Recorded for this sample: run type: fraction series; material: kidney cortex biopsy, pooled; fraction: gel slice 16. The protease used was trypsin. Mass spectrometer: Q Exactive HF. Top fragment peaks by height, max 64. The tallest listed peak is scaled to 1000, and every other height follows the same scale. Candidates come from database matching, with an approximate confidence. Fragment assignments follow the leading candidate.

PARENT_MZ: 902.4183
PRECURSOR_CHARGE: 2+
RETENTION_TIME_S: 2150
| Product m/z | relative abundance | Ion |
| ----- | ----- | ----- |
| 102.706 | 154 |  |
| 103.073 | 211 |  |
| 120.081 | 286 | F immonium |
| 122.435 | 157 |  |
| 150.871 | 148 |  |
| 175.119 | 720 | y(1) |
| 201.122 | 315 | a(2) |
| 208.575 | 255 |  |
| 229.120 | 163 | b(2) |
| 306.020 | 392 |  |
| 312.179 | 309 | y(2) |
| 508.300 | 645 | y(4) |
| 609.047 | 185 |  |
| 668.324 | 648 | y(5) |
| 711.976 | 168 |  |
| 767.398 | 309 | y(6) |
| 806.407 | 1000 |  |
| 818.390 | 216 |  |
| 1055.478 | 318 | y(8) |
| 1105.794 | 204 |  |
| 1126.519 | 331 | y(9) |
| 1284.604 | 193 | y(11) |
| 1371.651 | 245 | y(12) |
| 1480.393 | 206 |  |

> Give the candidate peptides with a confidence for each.
EVFGSGTAC(cam)QVC(cam)PVHR
Estimated probability: 0.99

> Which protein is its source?
Branched-chain-amino-acid aminotransferase, mitochondrial (BCAT2, O15382), residues 334 to 349.